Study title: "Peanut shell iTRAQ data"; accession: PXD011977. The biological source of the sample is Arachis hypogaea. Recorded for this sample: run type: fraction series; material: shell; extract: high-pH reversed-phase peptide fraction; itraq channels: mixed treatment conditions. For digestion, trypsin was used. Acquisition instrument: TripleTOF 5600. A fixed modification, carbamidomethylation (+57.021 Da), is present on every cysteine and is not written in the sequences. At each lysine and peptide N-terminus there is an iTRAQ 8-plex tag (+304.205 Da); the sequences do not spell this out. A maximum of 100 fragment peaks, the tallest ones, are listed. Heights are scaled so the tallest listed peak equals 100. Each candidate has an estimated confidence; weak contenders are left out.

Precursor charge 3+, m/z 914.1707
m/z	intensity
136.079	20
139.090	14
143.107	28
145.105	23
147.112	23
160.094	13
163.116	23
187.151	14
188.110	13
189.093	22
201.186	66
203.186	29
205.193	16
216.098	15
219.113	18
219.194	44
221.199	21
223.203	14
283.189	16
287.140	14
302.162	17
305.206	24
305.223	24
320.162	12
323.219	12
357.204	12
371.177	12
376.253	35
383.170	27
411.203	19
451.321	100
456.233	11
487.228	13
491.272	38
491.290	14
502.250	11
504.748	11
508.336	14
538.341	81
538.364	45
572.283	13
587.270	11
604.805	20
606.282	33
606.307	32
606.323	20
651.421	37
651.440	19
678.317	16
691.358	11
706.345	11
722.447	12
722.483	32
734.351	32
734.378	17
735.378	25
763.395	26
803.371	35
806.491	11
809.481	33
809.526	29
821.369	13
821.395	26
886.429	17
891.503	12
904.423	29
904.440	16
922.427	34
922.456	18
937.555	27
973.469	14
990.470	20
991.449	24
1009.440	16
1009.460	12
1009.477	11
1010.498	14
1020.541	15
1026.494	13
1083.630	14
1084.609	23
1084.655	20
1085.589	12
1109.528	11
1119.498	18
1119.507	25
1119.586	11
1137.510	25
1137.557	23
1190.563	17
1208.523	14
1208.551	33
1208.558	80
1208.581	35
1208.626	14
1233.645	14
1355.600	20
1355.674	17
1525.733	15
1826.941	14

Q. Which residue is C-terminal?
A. Lysine, i.e. K.

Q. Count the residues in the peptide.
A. Residue count: 20.

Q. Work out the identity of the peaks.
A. 451.321 = y1 | 538.341 = y2 | 651.440 = y3 | 722.483 = y4 | 937.555 = y6 | 376.253 = b1 | 491.272 = b2 | 606.307 = b3 | 734.351 = b4 | 821.395 = b5 | 922.456 = b6 | 1009.477 = b7 | 1137.510 = b8 | 1208.581 = b9 | 803.371 = b5-H2O | 904.440 = b6-H2O | 991.449 = b7-H2O | 1119.507 = b8-H2O | 1190.563 = b9-H2O | 1525.733 = b12-H2O

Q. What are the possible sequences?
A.
* ADDQSTSQAFSTLFQSALSK [0.99]